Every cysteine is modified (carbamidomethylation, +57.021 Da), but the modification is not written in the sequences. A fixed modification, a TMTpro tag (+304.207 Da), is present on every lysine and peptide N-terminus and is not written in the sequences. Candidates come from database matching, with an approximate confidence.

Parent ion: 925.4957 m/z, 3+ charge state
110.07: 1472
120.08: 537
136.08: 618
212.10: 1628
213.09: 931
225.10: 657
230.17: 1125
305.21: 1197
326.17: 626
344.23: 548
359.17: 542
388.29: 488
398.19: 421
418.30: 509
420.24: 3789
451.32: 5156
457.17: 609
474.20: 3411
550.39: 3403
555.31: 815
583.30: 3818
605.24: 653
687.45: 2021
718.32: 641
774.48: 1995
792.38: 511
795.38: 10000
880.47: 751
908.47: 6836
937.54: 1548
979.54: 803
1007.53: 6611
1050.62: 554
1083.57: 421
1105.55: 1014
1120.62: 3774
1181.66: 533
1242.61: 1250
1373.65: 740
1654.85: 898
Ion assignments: 451.32 (y1 +K) | 550.39 (y2 +V) | 687.45 (y3 +H) | 344.23 (y3++) | 774.48 (y4 +S) | 937.54 (y5 +Y) | 1050.62 (y6 +L) | 1181.66 (y7 +M) | 1654.85 (y11) | 420.24 (b1 +D) | 583.30 (b2 +Y) | 795.38 (b4 +PD) | 908.47 (b5 +L) | 1007.53 (b6 +V) | 1120.62 (b7 +L) | 555.31 (a2) | 880.47 (a5) | 979.54 (a6) | 212.10 (int. PN) | 213.09 (int. PD) | 225.10 (int. SH) | 326.17 (int. PDL) | 359.17 (int. PNF) | 474.20 (int. PNFD) | 605.24 (int. PNFDM) | 718.32 (int. PNFDML) | 110.07 (Imm-H) | 120.08 (Imm-F) | 136.08 (Imm-Y) | 305.21 (intact tag)
Possible identities:
1. DYPDLVLPNFDMLYSHVK	99%
PTMs: only the fixed ones
Elemental formula: C117[13C]14H198N24[15N]4O35S
Calculated monoisotopic mass: 2773.4646 Da
Error: +0.2 ppm
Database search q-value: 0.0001
Protein: Exportin-5 (Xpo5, Q924C1)
Order taken from the database: P3-D4, P8-D11
Probable second peptide in the scan: DEGWLAEHMLILGITNPAGK/3 at m/z 925.18, with 792.38 (b4) | 1105.55 (b7) | 1242.61 (b8) | 1373.65 (b9)

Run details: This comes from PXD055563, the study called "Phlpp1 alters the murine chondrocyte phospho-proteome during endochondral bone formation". Sample species: Mus musculus. Experimental condition: material: chondrocytes; extract: total protein (unenriched); fraction: 11. The protein sample was treated with trypsin for digestion. MS/MS acquired on Orbitrap Fusion Lumos.